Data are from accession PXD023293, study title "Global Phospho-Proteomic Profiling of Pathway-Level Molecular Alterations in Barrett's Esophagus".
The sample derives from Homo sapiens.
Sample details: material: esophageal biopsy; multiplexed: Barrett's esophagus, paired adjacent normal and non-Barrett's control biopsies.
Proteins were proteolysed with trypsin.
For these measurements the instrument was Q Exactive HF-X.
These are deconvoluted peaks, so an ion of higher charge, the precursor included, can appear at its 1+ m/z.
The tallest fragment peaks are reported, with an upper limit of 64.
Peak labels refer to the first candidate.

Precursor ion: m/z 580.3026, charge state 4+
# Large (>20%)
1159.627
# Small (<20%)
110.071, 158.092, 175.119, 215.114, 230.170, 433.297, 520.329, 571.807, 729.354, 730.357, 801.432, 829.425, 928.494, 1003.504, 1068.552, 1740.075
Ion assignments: 433.297 y2+; 520.329 y3+; 1068.552 b7+; 110.071 imm. H; 230.170 whole tag
Peptide: HEVEK(tmt)SEISENTDASGK(tmt)
Reliability: 60%